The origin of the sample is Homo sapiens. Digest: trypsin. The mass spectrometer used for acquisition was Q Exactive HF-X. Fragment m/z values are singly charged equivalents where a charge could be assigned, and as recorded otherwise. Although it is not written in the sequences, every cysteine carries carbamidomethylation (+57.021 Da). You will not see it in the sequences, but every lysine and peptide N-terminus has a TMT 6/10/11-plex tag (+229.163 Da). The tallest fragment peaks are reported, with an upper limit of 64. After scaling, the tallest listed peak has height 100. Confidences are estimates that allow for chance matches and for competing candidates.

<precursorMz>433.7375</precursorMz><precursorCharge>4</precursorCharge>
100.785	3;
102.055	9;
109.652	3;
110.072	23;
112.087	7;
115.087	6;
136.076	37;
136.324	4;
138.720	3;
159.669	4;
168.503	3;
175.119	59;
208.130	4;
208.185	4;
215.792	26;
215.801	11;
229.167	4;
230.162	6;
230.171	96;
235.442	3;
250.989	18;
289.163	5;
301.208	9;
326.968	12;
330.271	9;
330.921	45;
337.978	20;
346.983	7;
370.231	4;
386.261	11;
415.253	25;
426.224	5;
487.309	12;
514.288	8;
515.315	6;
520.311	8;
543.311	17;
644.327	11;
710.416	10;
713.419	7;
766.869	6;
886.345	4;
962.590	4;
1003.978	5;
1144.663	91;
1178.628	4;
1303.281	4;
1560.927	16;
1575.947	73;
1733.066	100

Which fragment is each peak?
175.119: y1 +R, 289.163: y2 +N, 426.224: y3 +H, 301.208: b1 +A, 415.253: b2 +N, 543.311: b3 +Q, 515.315: a3, 102.055: imm(E), 110.072: imm(H), 112.087: imm(R-NH3), 136.076: imm(Y), 230.171: tag ion

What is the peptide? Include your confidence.
ANQYKENHNR (99%)